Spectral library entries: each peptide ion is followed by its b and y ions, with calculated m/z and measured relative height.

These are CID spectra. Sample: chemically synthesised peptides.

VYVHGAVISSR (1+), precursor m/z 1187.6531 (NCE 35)
349.183[0.01] <y3>|362.207[0.01] <b3>|462.267[0.04] <y4>|499.266[0.12] <b4>|556.288[0.17] <b5>|561.336[0.04] <y5>|627.325[0.75] <b6>|632.373[0.03] <y6>
689.394[0.14] <y7>|726.393[1.00] <b7>|826.453[0.11] <y8>|839.477[0.73] <b8>|925.521[0.09] <y9>|926.509[0.20] <b9>|1013.541[0.12] <b10>|1088.585[0.03] <y10>

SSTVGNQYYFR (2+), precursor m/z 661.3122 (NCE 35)
276.119[0.02] <b3>|322.187[0.17] <y2>|375.187[0.07] <b4>|388.690[0.01] <y5^2>|432.209[0.02] <b5>|445.711[0.01] <y6^2>|474.222[0.01] <y7^2>|485.251[0.23] <y3>
523.756[0.11] <y8^2>|546.252[0.02] <b6>|574.280[0.39] <y9^2>|617.796[0.02] <y10^2>|648.314[0.24] <y4>|674.310[0.03] <b7>|776.373[0.11] <y5>|837.374[0.05] <b8>
890.416[0.19] <y6>|947.437[1.00] <y7>|1000.437[0.05] <b9>|1046.505[0.17] <y8>|1147.505[0.06] <b10>|1147.553[0.06] <y9>|1234.585[0.01] <y10>

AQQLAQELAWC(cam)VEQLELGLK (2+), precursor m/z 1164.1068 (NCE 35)
328.162[0.01] <b3>|430.302[0.14] <y4>|441.246[0.03] <b4>|512.283[0.05] <b5>|559.345[0.11] <y5>|594.818[0.01] <y10^2>|640.341[0.05] <b6>|672.429[0.15] <y6>
687.858[0.01] <y11^2>|723.376[0.01] <y12^2>|769.384[0.12] <b7>|800.488[0.16] <y7>|882.468[0.26] <b8>|908.469[0.02] <y15^2>|929.530[0.31] <y8>|943.988[0.01] <y16^2>
953.505[0.56] <b9>|1000.530[0.01] <y17^2>|1028.599[0.25] <y9>|1139.584[0.59] <b10>|1188.629[0.94] <y10>|1299.615[0.13] <b11>|1374.709[1.00] <y11>|1398.683[0.10] <b12>
1445.746[0.55] <y12>|1527.726[0.09] <b13>|1558.830[0.26] <y13>|1655.785[0.05] <b14>|1687.872[0.15] <y14>|1768.869[0.09] <b15>|1815.931[0.10] <y15>|1886.968[0.07] <y16>
1897.911[0.10] <b16>

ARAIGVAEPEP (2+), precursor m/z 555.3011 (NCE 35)
228.146[0.02] <b2>|235.148[0.01] <b5^2>|245.113[0.15] <y2>|284.682[0.01] <b6^2>|299.183[0.03] <b3>|320.200[0.01] <b7^2>|342.166[0.62] <y3>|412.267[0.06] <b4>
433.248[0.04] <b9^2>|469.288[0.05] <b5>|471.209[0.13] <y4>|497.769[0.58] <b10^2>|519.783[0.01] <y10^2>|542.246[0.16] <y5>|568.357[0.27] <b6>|639.394[0.17] <b7>
641.314[0.02] <y6>|698.336[0.04] <y7>|768.436[1.00] <b8>|865.489[0.29] <b9>|882.457[0.01] <y9>|994.532[0.71] <b10>

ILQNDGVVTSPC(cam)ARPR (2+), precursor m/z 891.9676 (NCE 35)
272.172[0.02] <y2>|355.234[0.01] <b3>|428.273[0.01] <y3>|469.277[0.01] <b4>|472.740[0.02] <y8^2>|499.310[0.01] <y4>|522.274[0.01] <y9^2>|571.809[0.01] <y10^2>
584.304[0.01] <b5>|600.319[1.00] <y11^2>|641.325[0.01] <b6>|657.833[0.02] <y12^2>|659.341[0.01] <y5>|714.854[0.02] <y13^2>|740.394[0.04] <b7>|756.385[0.04] <b14^2>
756.393[0.04] <y6>|778.884[0.02] <y14^2>|835.426[0.03] <y15^2>|839.462[0.01] <b8>|843.425[0.03] <y7>|940.510[0.01] <b9>|944.473[0.03] <y8>|1027.542[0.04] <b10>
1043.542[0.03] <y9>|1124.595[0.01] <b11>|1142.610[0.01] <y10>|1199.631[0.04] <y11>|1284.625[0.01] <b12>|1314.658[0.01] <y12>|1355.662[0.01] <b13>|1428.701[0.01] <y13>
1511.763[0.02] <b14>|1556.760[0.01] <y14>|1608.816[0.01] <b15>

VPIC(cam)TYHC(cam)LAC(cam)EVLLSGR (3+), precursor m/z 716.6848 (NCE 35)
232.140[0.08] <y2>|273.174[0.01] <y5^2>|310.213[0.02] <b3>|319.172[0.32] <y3>|387.229[0.02] <y7^2>|432.257[0.67] <y4>|436.210[0.04] <b7^2>|467.245[0.12] <y8^2>
470.243[0.09] <b4>|516.226[0.36] <b8^2>|545.341[0.93] <y5>|559.305[0.32] <y10^2>|571.291[0.05] <b5>|572.768[0.16] <b9^2>|608.286[0.37] <b10^2>|644.409[0.43] <y6>
688.301[0.20] <b11^2>|707.850[0.25] <y12^2>|734.354[0.03] <b6>|752.823[1.00] <b12^2>|773.452[0.31] <y7>|789.382[0.13] <y13^2>|802.357[0.68] <b13^2>|839.906[0.12] <y14^2>
858.899[0.35] <b14^2>|871.413[0.15] <b7>|915.441[0.17] <b15^2>|919.921[0.39] <y15^2>|933.482[0.44] <y8>|958.957[0.04] <b16^2>|976.463[0.48] <y16^2>|987.468[0.04] <b17^2>
1004.519[0.38] <y9>|1024.989[0.19] <y17^2>|1031.444[0.03] <b8>|1117.603[0.11] <y10>|1144.528[0.05] <b9>|1215.565[0.10] <b10>|1277.634[0.03] <y11>|1375.596[0.01] <b11>
1504.638[0.02] <b12>|1603.707[0.01] <b13>

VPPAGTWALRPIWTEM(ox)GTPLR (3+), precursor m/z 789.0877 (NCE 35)
243.655[0.02] <y4^2>|272.166[0.02] <y5^2>|294.181[0.02] <b3>|365.218[0.15] <b4>|385.256[0.05] <y3>|410.205[0.01] <y7^2>|422.240[0.08] <b5>|460.729[0.03] <y8^2>
486.303[0.05] <y4>|523.287[0.12] <b6>|525.298[0.13] <b10^2>|543.325[0.07] <y5>|610.311[0.03] <y10^2>|630.367[0.19] <b12^2>|658.837[0.34] <y11^2>|690.360[0.17] <y6>
709.367[0.17] <b7>|736.888[0.54] <y12^2>|780.404[0.63] <b8>|793.430[0.06] <y13^2>|819.403[0.09] <y7>|828.948[0.50] <y14^2>|893.488[0.13] <b9>|911.969[0.14] <b16^2>
920.451[0.16] <y8>|940.480[0.20] <b17^2>|972.512[0.22] <y16^2>|991.004[0.19] <b18^2>|1001.022[1.00] <y17^2>|1039.530[0.08] <b19^2>|1049.589[0.15] <b10>|1096.072[0.13] <b20^2>
1106.530[0.08] <y9>|1133.594[0.24] <y20^2>|1146.642[0.01] <b11>|1259.726[0.05] <b12>|1316.667[0.18] <y11>|1546.853[0.02] <b14>

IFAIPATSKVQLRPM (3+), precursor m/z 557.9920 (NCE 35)
247.111[0.01] <y2>|261.160[0.08] <b2>|332.197[0.12] <b3>|372.215[0.01] <y6^2>|403.212[0.01] <y3>|436.263[0.01] <y7^2>|445.281[0.15] <b4>|465.276[0.01] <b9^2>
479.779[0.01] <y8^2>|514.811[0.01] <b10^2>|516.296[0.01] <y4>|530.303[0.02] <y9^2>|542.334[0.03] <b5>|565.821[0.01] <y10^2>|578.840[0.01] <b11^2>|614.348[1.00] <y11^2>
635.382[0.01] <b12^2>|644.355[0.01] <y5>|670.890[0.08] <y12^2>|706.408[0.64] <y13^2>|713.432[0.01] <b13^2>|714.419[0.01] <b7>|743.423[0.01] <y6>|761.959[0.01] <b14^2>
779.942[0.06] <y14^2>|801.451[0.01] <b8>|871.518[0.01] <y7>|929.545[0.01] <b9>|958.550[0.01] <y8>|1028.614[0.01] <b10>|1059.598[0.01] <y9>|1227.688[0.01] <y11>

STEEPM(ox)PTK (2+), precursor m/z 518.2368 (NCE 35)
147.113[0.01] <y1>|189.087[0.20] <b2>|248.160[0.01] <y2>|295.154[0.15] <y5^2>|318.130[0.09] <b3>|345.213[0.39] <y3>|424.197[0.25] <y7^2>|447.172[0.37] <b4>
474.721[0.14] <y8^2>|492.249[0.08] <y4>|544.225[0.01] <b5>|589.301[1.00] <y5>|691.260[0.25] <b6>|718.344[0.45] <y6>|788.313[0.01] <b7>|847.387[0.81] <y7>
889.361[0.17] <b8>|948.434[0.01] <y8>

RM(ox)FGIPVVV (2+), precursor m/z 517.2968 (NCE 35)
217.155[0.06] <y2>|254.620[0.01] <b4^2>|304.144[0.01] <b2>|311.163[0.01] <b5^2>|316.223[0.01] <y3>|359.689[0.02] <b6^2>|409.223[0.08] <b7^2>|413.276[0.33] <y4>
451.212[0.01] <b3>|458.757[1.00] <b8^2>|508.234[0.07] <b4>|526.360[0.01] <y5>|583.381[0.01] <y6>|621.318[0.38] <b5>|718.370[0.01] <b6>|730.450[0.01] <y7>
817.439[0.19] <b7>|916.507[0.03] <b8>

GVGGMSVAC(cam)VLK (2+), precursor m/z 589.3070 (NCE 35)
214.119[0.03] <b3>|260.197[0.12] <y2>|271.140[0.05] <b4>|345.204[0.01] <y6^2>|359.265[0.11] <y3>|388.720[0.01] <y7^2>|402.181[0.27] <b5>|454.241[0.04] <y8^2>
482.751[0.01] <y9^2>|489.213[0.10] <b6>|511.262[0.30] <y10^2>|519.296[0.38] <y4>|560.796[0.06] <y11^2>|659.318[0.10] <b8>|689.401[0.32] <y6>|776.433[1.00] <y7>
819.349[0.04] <b9>|907.474[0.17] <y8>|918.417[0.10] <b10>|964.495[0.08] <y9>|1021.517[0.48] <y10>|1031.501[0.17] <b11>

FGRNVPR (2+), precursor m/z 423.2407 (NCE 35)
175.119[0.54] <y1>|205.097[0.14] <b2>|238.124[0.02] <b4^2>|243.145[0.03] <y4^2>|272.172[0.83] <y2>|287.658[0.03] <b5^2>|336.185[0.11] <b6^2>|349.706[0.18] <y6^2>
361.198[0.26] <b3>|371.240[0.28] <y3>|475.241[0.61] <b4>|485.283[0.72] <y4>|574.310[1.00] <b5>|641.384[0.13] <y5>|671.362[0.31] <b6>|698.406[0.04] <y6>

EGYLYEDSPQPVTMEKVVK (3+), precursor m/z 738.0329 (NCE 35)
237.176[0.01] <y4^2>|246.181[0.02] <y2>|345.250[0.01] <y3>|350.135[0.15] <b3>|367.217[0.03] <y6^2>|463.219[0.08] <b4>|467.276[0.01] <y8^2>|473.345[0.02] <y4>
515.802[0.23] <y9^2>|602.387[0.04] <y5>|626.282[0.08] <b5>|628.358[0.30] <y11^2>|671.874[0.53] <y12^2>|729.387[1.00] <y13^2>|733.428[0.01] <y6>|755.325[0.06] <b6>
834.475[0.03] <y7>|870.352[0.03] <b7>|931.982[0.24] <y16^2>|933.544[0.20] <y8>|957.384[0.02] <b8>|1030.597[0.06] <y9>|1033.493[0.02] <b18^2>|1042.024[0.01] <y18^2>
1054.436[0.01] <b9>|1158.655[0.01] <y10>|1182.495[0.01] <b10>|1255.708[0.01] <y11>|1279.548[0.12] <b11>|1342.740[0.01] <y12>|1457.767[0.01] <y13>

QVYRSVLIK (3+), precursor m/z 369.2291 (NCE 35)
147.113[0.42] <y1>|187.144[0.11] <y3^2>|228.134[0.10] <b2>|236.678[0.01] <y4^2>|260.197[0.22] <y2>|274.153[0.01] <b4^2>|280.194[0.01] <y5^2>|317.669[0.02] <b5^2>
358.245[0.38] <y6^2>|373.281[0.48] <y3>|391.198[0.01] <b3>|423.745[0.06] <b7^2>|439.777[1.00] <y7^2>|472.349[0.08] <y4>|480.287[0.16] <b8^2>|489.311[0.15] <y8^2>
559.381[0.06] <y5>|634.331[0.01] <b5>|715.482[0.01] <y6>|733.399[0.01] <b6>|846.483[0.02] <b7>